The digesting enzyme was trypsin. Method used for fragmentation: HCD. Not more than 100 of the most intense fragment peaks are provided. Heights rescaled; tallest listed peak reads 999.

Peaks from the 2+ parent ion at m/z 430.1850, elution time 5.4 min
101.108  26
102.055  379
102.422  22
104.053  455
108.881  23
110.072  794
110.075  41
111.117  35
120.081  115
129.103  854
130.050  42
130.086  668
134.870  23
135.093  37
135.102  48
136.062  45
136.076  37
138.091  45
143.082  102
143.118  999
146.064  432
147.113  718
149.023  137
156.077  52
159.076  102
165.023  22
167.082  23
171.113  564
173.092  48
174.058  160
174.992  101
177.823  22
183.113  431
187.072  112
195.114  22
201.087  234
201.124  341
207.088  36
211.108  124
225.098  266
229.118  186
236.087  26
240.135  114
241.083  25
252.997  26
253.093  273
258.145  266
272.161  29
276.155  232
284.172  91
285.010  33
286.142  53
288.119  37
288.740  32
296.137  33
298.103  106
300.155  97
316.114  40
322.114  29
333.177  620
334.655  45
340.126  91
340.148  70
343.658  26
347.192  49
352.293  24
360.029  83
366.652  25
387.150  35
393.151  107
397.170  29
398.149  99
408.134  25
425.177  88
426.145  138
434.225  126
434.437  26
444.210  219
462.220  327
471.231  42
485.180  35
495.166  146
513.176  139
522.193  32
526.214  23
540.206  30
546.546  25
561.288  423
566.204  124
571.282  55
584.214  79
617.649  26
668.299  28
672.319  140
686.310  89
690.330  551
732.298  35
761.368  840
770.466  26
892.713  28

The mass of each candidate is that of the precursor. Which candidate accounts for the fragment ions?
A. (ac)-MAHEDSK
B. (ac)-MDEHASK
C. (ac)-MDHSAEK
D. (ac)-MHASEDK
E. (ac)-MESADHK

(ac)-MDHSAEK, labeled C.

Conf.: very high
Interpreted peaks:
m/z 129.103: y1-H2O
m/z 110.072: imm(H)
m/z 147.113: y1
m/z 130.086: y1-NH3
m/z 104.053: imm(M)
m/z 146.064: a1
m/z 102.055: imm(E)
m/z 258.145: y2-H2O
m/z 276.155: y2
m/z 174.058: b1
m/z 495.166: b4-H2O
m/z 513.176: b4
m/z 426.145: b3
m/z 434.225: y4
m/z 566.204: b5-H2O
m/z 398.149: a3
m/z 340.126: DHS internal
m/z 686.310: y6
m/z 425.177: HSAE internal
m/z 584.214: b5
m/z 571.282: y5
m/z 286.142: y5(2+)
m/z 347.192: y3
m/z 334.655: y6-H2O(2+)
m/z 288.119: SAE internal
m/z 485.180: a4
m/z 296.137: HSA internal
m/z 322.114: DHS-H2O internal
m/z 668.299: y6-H2O
m/z 101.108: imm(K)
m/z 343.658: y6(2+)
m/z 408.134: b3-H2O
Likely interfering peptide: VAEVEGEK/2 at m/z 430.72, with b2 171.113, b3 300.155, y3 333.177, y4 462.220, y5 561.288, y6 690.330, y7 761.368